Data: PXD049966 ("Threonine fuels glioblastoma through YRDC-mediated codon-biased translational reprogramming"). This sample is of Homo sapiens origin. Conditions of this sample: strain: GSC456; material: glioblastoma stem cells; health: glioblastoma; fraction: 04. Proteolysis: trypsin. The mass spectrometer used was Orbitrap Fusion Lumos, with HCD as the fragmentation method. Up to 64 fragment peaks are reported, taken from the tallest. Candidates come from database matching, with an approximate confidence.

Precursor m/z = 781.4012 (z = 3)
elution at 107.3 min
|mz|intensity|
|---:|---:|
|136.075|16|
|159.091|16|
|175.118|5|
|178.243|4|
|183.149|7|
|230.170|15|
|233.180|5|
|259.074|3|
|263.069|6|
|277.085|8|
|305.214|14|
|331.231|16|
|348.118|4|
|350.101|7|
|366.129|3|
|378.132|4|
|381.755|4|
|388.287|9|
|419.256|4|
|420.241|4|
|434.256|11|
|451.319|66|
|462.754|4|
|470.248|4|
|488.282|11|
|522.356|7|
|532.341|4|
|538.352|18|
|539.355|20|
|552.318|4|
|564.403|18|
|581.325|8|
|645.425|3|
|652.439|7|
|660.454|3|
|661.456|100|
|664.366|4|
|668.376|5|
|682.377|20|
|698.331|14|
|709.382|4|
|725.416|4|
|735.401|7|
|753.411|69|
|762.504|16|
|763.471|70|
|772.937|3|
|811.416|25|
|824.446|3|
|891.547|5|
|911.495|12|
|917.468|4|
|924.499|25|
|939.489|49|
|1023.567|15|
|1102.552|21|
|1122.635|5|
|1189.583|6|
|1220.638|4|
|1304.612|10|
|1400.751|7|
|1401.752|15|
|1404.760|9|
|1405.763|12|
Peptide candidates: {"[TMTpro]-EFTAWYSDM[Oxidation]ETPLK[TMTpro]": "99%"}
Elemental formula: C95[13C]14H162N18[15N]4O32S; Calculated mass: 2341.1797 Da; Error: +0.9 ppm; Share of listed intensity explained: 59%; Bond coverage: 13 of 13; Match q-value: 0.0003; Precursor neutral mass: 2341.182 Da; Stretches of unproven order: none
Fragment ions:
imm. Y 136.075
imm. W 159.091
int(M[Oxidation]E-18) 259.074
int(DM[Oxidation]) 263.069
int(M[Oxidation]E) 277.085
intact tag 305.214
y3^2 331.231
int(YSD-18) 348.118
int(SDM[Oxidation]) 350.101
int(YSD) 366.129
int(M[Oxidation]ET) 378.132
y4^2 381.755
b1 434.256
y1 451.319
y2 564.403
b2 581.325
y3 661.456
b3-18 664.366
b3 682.377
a4 725.416
b4-18 735.401
b4 753.411
y4 762.504
y5 891.547
a5 911.495
b5 939.489
b6 1102.552
b7 1189.583
b8 1304.612